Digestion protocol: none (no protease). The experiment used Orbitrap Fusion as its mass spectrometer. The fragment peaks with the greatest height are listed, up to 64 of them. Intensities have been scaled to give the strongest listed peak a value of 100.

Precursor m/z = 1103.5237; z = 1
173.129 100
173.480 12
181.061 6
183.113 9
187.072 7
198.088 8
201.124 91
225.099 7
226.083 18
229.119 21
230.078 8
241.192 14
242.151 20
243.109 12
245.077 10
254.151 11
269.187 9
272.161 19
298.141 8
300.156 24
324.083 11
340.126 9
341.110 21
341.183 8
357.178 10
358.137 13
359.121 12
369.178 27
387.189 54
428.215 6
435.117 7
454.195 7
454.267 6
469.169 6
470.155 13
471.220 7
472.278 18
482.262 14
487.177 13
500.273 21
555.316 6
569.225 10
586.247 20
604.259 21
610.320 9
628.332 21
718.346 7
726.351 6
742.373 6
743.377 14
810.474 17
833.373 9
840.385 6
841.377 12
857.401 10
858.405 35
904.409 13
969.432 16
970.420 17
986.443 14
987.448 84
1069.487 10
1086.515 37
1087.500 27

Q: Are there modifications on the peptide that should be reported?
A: No, none to report.

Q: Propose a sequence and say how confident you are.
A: SLADLQNDEV, probability 99%

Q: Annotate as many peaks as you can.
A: 173.129 (a(2)), 187.072 (int AD), 201.124 (b(2)), 229.119 (y(2)-H2O), 230.078 (int ND), 242.151 (int LQ), 243.109 (int QN), 245.077 (int DE), 272.161 (b(3)), 300.156 (int LAD), 341.110 (int NDE-H2O), 357.178 (int DLQ), 358.137 (int QND), 359.121 (int NDE), 387.189 (b(4)), 428.215 (int ADLQ), 471.220 (int DLQN), 472.278 (a(5)), 482.262 (b(5)-H2O), 487.177 (int QNDE), 500.273 (b(5)), 586.247 (y(5)-H2O), 604.259 (y(5)), 610.320 (b(6)-H2O), 628.332 (b(6)), 742.373 (b(7)), 857.401 (b(8)), 986.443 (b(9))

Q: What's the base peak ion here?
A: That's a(2) at m/z 173.129, in other words the first 2 residues (SL), charge 1+, minus CO.

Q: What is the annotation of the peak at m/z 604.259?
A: m/z 604.259, ion y(5), the last 5 residues (QNDEV), charge 1+.